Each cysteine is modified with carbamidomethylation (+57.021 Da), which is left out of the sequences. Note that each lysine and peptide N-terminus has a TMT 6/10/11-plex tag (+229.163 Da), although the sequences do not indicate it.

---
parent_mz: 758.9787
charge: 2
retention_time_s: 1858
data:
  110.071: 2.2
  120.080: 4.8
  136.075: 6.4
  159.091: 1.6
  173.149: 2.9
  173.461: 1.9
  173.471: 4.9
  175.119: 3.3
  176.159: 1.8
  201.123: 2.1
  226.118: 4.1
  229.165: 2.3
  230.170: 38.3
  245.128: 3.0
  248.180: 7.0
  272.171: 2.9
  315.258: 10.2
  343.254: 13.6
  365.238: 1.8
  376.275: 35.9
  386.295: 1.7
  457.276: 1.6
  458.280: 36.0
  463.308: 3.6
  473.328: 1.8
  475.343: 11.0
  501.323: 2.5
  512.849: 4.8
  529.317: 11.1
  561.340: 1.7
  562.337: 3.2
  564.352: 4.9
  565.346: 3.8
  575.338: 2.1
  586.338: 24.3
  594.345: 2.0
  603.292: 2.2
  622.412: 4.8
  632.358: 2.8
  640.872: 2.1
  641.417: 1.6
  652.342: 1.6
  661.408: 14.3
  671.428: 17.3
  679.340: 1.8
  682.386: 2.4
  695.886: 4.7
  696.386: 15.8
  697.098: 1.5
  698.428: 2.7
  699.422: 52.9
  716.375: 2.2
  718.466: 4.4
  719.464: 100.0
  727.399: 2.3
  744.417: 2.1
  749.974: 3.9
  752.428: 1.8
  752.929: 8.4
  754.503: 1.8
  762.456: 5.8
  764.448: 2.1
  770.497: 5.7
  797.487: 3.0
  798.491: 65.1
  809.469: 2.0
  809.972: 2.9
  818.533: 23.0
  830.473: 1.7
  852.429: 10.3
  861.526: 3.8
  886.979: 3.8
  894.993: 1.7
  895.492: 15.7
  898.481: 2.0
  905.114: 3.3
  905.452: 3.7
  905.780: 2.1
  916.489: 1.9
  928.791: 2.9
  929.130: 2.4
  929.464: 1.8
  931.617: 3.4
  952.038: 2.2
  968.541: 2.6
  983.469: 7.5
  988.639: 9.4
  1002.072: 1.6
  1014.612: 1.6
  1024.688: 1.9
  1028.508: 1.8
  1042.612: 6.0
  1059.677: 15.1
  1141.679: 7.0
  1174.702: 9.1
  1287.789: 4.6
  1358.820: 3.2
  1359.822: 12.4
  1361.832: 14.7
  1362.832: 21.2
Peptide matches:
1) LDAGIVPFVK (0.99)
Monoisotopic mass: 1515.9430 Da | Error: -0.1 ppm | Share of listed intensity explained: 63% | Backbone bonds with an ion: 9 of 9 | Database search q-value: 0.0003 | Protein: Pyrimidine-specific carbamoyl phosphate synthase-aspartate carbamoyl transferase (CTHT_0032600, G0S583) | Location: 956-965 | Species: Chaetomium thermophilum | Precursor neutral mass: 1515.943 Da | Stretches of unproven order: none
Fragment ions: 376.275 -> y1; 475.343 -> y2; 622.412 -> y3; 719.464 -> y4; 818.533 -> y5; 931.617 -> y6; 988.639 -> y7; 1059.677 -> y8; 1174.702 -> y9; 343.254 -> b1; 458.280 -> b2; 529.317 -> b3; 586.338 -> b4; 699.422 -> b5; 798.491 -> b6; 1042.612 -> b8; 1141.679 -> b9; 315.258 -> a1; 501.323 -> a3; 671.428 -> a5; 770.497 -> a6; 1014.612 -> a8; 749.974 -> prec-H2O^2; 245.128 -> internal-PF; 120.080 -> imm(F); 230.170 -> whole tag

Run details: Organism of origin: Thermochaetoides thermophila. Sample conditions: strain: CGMCC 3.17990; material: mycelium; medium: CCM medium; time: 3 days growth; temperature: 30, 50 and 55 °C mixed in one TMT set; fraction: 1. The peptides result from digestion with trypsin. Acquisition: HCD on Q Exactive Plus.